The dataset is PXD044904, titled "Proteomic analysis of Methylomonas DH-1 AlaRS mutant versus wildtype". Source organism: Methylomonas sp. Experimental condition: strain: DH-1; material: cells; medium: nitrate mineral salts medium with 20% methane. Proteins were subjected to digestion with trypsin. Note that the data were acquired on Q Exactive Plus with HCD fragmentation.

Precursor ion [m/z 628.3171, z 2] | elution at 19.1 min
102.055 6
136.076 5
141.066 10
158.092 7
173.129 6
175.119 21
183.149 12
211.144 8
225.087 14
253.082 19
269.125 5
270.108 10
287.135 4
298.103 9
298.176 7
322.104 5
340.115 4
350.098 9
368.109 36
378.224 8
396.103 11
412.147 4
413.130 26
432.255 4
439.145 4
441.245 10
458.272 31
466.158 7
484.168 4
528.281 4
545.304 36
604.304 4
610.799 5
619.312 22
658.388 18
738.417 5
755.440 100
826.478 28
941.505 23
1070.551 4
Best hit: (cam)-QEDAPLSPSVR
ID confidence: 0.45
Alternative assignments: QE(cam)DAPLSPSVR (0.20)
The fragments leave the site open.
Peak identities (best match):
175.119  y1
458.272  y4
545.304  y5
658.388  y6
755.440  y7
378.224  y7++
826.478  y8
941.505  y9
1070.551  y10
441.245  y4-NH3
528.281  y5-NH3
738.417  y7-NH3
298.103  b2-NH3
412.147  b3-H2O
413.130  b3-NH3
484.168  b4-NH3
158.092  a1
287.135  a2
619.312  p-H2O++
183.149  int PL-CO
211.144  int PL
298.176  int PLS
102.055  immonium E